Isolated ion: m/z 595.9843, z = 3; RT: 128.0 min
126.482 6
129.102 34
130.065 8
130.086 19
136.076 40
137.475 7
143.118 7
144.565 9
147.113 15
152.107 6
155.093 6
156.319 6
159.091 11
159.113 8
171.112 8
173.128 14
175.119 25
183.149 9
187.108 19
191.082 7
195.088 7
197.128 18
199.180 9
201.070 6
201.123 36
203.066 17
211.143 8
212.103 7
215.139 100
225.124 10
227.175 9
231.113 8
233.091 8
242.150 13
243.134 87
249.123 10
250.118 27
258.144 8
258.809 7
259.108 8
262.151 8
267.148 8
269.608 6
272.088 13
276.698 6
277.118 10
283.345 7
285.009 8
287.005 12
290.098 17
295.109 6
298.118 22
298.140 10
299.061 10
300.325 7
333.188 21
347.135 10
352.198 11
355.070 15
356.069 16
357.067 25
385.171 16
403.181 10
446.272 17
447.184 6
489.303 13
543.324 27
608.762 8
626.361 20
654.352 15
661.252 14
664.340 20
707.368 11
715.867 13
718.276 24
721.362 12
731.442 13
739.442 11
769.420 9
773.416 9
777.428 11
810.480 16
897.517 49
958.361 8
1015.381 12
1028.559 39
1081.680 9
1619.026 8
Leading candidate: LELSDSLMSALHTLQK
Confidence: 99%
Close rivals: none found
Molecular formula: C77H132N20O26S
Matched intensity: 36%
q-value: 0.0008
Precursor neutral mass: 1784.931 Da
Residues whose order the peaks leave open: L1-E2, S4-L7, T13-Q15
What each peak is:
mz,ion
147.11,y1
489.30,y4
626.36,y5
739.44,y6
810.48,y7
897.52,y8
1028.56,y9
715.87,y13(2+)
243.13,b2
129.10,y1-18
130.09,y1-17
258.14,y2-17
225.12,b2-18
215.14,a2
272.09,SDS-18 internal
290.10,SDS internal
352.20,LHT internal
403.18,LSDS internal

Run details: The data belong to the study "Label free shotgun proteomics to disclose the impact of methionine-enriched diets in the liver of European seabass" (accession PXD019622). Derived from Dicentrarchus labrax. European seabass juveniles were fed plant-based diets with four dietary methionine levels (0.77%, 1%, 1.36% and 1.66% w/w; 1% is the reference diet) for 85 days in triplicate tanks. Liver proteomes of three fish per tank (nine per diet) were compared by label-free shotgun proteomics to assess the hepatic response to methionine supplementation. Sample conditions: material: liver; time: 85 days of feeding. Proteolysis: trypsin. Instrument used: Q Exactive.